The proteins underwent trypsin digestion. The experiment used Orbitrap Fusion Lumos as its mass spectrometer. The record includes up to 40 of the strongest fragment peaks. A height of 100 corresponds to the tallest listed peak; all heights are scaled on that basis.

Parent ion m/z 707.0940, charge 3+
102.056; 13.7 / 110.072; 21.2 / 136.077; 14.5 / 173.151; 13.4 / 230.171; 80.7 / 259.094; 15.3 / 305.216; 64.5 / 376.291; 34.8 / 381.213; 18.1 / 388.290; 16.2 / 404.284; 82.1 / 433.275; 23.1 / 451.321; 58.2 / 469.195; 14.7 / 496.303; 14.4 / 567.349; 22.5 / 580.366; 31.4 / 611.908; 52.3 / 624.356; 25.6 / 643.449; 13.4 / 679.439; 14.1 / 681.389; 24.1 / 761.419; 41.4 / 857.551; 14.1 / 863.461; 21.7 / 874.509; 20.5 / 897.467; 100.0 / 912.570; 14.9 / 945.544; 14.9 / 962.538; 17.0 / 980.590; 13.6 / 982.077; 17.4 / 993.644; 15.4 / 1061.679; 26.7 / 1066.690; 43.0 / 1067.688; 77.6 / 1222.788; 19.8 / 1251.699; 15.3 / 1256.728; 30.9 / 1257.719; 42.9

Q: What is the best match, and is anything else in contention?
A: {"(tmtpro)-VYNTDPLK(tmtpro)EK(tmtpro)": "near certain"}

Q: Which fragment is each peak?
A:
451.321 y1
580.366 y2
611.908 y5(2+)
404.284 b1
567.349 b2
681.389 b3
897.467 b5
376.291 a1
643.449 internal-PLK(tmtpro)
102.056 immonium E
136.077 immonium Y
305.216 whole tag

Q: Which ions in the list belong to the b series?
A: b1, b2, b3 and b5.

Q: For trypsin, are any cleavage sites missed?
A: The peptide has 1, after K8.